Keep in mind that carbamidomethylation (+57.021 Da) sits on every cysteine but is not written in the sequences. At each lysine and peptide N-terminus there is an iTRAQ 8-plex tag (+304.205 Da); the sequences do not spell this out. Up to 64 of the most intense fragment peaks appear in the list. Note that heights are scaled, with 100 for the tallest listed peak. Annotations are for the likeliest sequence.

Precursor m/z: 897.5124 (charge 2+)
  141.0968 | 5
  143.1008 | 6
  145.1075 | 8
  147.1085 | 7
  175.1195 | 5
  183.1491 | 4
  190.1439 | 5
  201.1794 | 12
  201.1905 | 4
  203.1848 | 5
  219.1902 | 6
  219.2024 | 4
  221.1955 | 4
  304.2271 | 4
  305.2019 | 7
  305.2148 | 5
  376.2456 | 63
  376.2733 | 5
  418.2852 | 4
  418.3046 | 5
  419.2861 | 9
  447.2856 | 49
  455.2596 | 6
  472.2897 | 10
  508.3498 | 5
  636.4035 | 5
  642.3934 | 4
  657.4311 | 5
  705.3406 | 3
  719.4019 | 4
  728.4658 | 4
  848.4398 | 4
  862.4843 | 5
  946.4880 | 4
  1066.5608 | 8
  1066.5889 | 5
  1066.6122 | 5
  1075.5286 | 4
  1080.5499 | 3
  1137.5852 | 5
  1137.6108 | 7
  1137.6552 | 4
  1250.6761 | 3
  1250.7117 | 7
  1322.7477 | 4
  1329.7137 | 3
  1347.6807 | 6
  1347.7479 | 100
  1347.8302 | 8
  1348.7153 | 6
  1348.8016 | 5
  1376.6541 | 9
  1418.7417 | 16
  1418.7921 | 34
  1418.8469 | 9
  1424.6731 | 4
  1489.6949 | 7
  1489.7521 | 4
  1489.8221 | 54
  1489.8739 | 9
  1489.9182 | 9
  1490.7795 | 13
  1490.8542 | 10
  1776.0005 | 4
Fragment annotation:
mz,ion
1347.7479,y13
376.2456,b1
447.2856,b2
1418.7921,y14
472.2897,y4
419.2861,a2
1066.5608,y10
1137.6108,y11
455.2596,y4-NH3
862.4843,y8
175.1195,y1
305.2148,whole tag
657.4311,b4
642.3934,y6
1322.7477,b11
728.4658,b5
1250.6761,y12
1329.7137,y13-H2O
Rank 1: AAPLAGFGYGLPISR, secure
Mods: only the fixed ones
Chemical formula: C77[13C]7H132N21[15N]O21
Calculated monoisotopic mass: 1793.0143 Da
Bond coverage: 9 of 14
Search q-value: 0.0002
Protein: Protein-serine/threonine kinase (PDK3, A0ABI7YB08)
Observed mass: 1793.010 Da
Residues whose order the peaks leave open: G6-F7, G8-Y9, G10-L11, P12-S14

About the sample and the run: Source species: Felis catus. Recorded for this sample: time: 7 days post-infection. The digest was prepared with trypsin. The instrument used was TripleTOF 5600.